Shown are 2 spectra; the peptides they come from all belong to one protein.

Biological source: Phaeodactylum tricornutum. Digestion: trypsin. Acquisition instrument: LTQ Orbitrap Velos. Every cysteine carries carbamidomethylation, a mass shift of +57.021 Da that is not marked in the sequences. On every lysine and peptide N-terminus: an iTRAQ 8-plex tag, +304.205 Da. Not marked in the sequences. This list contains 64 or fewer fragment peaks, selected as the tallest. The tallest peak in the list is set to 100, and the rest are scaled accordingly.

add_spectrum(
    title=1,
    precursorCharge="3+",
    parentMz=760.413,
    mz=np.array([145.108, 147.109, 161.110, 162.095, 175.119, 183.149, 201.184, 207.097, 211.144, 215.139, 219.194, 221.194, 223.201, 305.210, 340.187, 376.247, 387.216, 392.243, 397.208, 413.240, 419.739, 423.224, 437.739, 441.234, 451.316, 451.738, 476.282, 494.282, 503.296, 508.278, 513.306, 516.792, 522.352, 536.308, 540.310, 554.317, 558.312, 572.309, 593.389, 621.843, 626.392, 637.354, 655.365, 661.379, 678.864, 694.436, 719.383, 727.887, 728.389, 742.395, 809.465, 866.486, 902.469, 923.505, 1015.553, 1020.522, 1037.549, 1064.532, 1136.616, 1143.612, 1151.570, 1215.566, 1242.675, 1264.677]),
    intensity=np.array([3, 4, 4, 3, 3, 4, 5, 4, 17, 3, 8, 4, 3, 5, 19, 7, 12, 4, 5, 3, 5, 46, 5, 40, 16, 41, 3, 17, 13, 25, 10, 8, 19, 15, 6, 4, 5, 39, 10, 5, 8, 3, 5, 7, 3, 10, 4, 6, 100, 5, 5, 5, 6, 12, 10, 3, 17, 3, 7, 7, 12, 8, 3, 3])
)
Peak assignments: y(1) (451.316); y(2) (522.352); y(3) (593.389); y(4) (694.436); y(5) (809.465); y(6) (866.486); y(7) (923.505); y(8) (1037.549); y(9) (1136.616); y(10) (1264.677); b(1) (376.247); b(2) (513.306); b(3) (626.392); b(4)^2 (387.216); b(5) (902.469); b(5)^2 (451.738); b(6) (1015.553); b(6)^2 (508.278); b(7) (1143.612); b(7)^2 (572.309); b(8) (1242.675); b(8)^2 (621.843); b(9)^2 (678.864); y(8)-NH3 (1020.522); intact tag (305.210)
Rank 1: AHIM(+15.99)EIQVNGGDTAAK (99%)

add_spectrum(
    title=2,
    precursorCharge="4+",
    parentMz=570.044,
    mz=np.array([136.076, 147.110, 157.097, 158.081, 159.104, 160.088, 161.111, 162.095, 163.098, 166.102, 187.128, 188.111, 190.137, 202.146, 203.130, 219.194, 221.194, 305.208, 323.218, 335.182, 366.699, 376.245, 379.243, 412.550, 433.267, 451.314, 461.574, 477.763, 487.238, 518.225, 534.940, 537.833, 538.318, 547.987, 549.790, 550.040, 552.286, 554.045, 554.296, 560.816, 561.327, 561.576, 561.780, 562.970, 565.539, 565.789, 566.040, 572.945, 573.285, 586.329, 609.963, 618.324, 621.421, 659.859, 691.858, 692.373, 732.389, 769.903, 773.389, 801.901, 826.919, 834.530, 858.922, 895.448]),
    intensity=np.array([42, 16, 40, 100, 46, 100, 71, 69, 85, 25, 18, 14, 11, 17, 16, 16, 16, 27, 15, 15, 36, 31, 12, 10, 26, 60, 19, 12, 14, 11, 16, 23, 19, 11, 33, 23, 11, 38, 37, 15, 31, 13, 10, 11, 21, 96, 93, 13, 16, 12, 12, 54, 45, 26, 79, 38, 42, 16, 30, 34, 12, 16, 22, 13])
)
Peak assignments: y(1) (451.314); y(6)^2 (549.790); y(7)^2 (618.324); y(7)^3 (412.550); y(8)^2 (691.858); y(8)^3 (461.574); y(9)^2 (773.389); y(10)^2 (801.901); y(10)^3 (534.940); y(11)^2 (858.922); y(11)^3 (572.945); b(1) (376.245); b(2) (433.267); b(3) (561.327); b(5) (732.389); b(6) (895.448); y(8)-CH4SO^2 (659.859); y(10)-CH4SO^2 (769.903); y(11)-CH4SO^2 (826.919); precursor-CH4SO^4 (554.045); precursor-H2O^4 (565.539); precursor-NH3^4 (565.789); immonium Y (136.076); intact tag (305.208); precursor-CH4SO^4+i (554.296); precursor-NH3^4+i (566.040); y(11)^3+i (573.285)
Rank 1: AGQNGYFHRTEM(+15.99)NK (99%)

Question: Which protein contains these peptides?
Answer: 60S ribosomal protein L3 (PHATR_13361, B5Y405).

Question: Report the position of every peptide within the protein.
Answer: AHIMEIQVNGGDTAAK (176-191), AGQNGYFHRTEMNK (267-280).

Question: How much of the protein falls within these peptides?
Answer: Residue count: 30 covered of 389 total (8%).